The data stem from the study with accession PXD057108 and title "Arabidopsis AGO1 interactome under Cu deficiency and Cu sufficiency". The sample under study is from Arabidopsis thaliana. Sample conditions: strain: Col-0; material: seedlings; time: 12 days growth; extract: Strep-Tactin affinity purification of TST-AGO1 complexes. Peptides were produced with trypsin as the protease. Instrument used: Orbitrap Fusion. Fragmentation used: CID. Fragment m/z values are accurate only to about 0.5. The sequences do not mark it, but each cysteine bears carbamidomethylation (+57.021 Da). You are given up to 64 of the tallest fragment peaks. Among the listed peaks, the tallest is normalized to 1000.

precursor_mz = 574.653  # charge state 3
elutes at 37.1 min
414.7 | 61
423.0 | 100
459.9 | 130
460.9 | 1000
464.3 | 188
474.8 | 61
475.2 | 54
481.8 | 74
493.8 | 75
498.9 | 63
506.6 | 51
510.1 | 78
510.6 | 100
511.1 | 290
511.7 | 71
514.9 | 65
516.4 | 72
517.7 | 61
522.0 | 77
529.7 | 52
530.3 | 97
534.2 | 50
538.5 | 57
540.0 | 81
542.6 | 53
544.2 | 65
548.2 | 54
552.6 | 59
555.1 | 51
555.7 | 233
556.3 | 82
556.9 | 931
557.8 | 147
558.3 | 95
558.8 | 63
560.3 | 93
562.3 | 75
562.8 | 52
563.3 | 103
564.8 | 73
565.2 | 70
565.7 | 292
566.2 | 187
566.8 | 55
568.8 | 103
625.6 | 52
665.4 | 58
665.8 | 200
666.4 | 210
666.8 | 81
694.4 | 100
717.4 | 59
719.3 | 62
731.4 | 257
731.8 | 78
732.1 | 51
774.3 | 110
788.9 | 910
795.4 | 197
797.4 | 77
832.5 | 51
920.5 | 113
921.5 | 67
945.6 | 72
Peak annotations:
694.4 y6
795.4 y7
788.9 b14 2+
464.3 b8 2+ or y4-H2O
568.8 prec-H2O 3+
ID: IEREGKDVTIVTFSK
Match probability: 90%
Mods: none
Theoretical neutral mass: 1720.9359 Da
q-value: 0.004
Precursor neutral mass: 1720.937 Da
Order not shown by the fragments: I1-V8, I10-S14